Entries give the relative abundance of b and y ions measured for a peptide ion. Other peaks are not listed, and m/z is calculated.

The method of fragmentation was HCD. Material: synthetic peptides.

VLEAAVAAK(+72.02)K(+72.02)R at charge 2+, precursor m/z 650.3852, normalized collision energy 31
175.119 783 y1
213.160 560 b2
342.202 205 b3
359.216 36 y5++
375.235 180 y2
408.751 19 y6++
413.239 184 b4
444.269 18 y7++
484.277 202 b5
544.309 11 y9++
575.351 213 y3
583.345 75 b6
646.388 627 y4
654.382 59 b7
717.425 999 y5
816.494 869 y6
887.531 522 y7
958.568 511 y8
1087.611 542 y9
1200.695 73 y10

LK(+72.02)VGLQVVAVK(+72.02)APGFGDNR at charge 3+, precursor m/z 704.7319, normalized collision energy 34
175.119 67 y1
289.162 304 y2
314.207 126 b2
356.224 48 b6++
381.680 176 y7++
404.189 8 y3
405.758 133 b7++
413.276 58 b3
417.199 30 y8++
455.292 98 b8++
461.210 61 y4
470.297 53 b4
490.811 44 b9++
540.345 10 b10++
583.381 80 b5
608.279 55 y5
640.403 9 b11++
665.300 162 y6
711.440 247 b6
762.353 999 y7
810.508 317 b7
833.390 429 y8
909.577 64 b8
980.614 120 b9
1033.506 292 y9
1079.682 70 b10
1132.575 147 y10
1203.612 157 y11
1302.680 27 y12

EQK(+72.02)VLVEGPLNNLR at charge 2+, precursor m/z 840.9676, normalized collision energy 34
175.119 116 y1
258.108 61 b2
288.203 41 y2
402.246 45 y3
458.225 309 b3
516.289 45 y4
557.293 72 b4
629.373 9 y5
670.377 50 b5
726.426 201 y6
769.445 8 b6
783.447 765 y7
898.488 9 b7
912.490 734 y8
1011.558 671 y9
1124.642 999 y10
1223.711 409 y11
1423.827 130 y12

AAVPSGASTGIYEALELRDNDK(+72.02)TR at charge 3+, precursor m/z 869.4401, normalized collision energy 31
143.081 222 b2
175.119 85 y1
242.150 194 b3
276.167 9 y2
296.158 6 y4++
339.203 14 b4
476.283 192 y3
483.256 7 b6
545.286 73 y8++
554.293 22 b7
591.310 6 y4
609.807 27 y9++
666.349 15 y10++
701.868 55 y11++
705.353 116 y5
742.373 3 b9
766.389 63 y12++
820.380 21 y6
847.921 75 y13++
904.463 77 y14++
932.974 318 y15++
976.481 12 y7
983.497 257 y16++
1027.013 335 y17++
1062.532 104 y18++
1089.565 9 y8
1091.043 469 y19++
1134.559 641 y20++
1166.077 15 b22++
1183.085 999 y21++
1204.584 5 b13
1232.619 8 y22++
1275.622 3 b14
1402.729 6 y11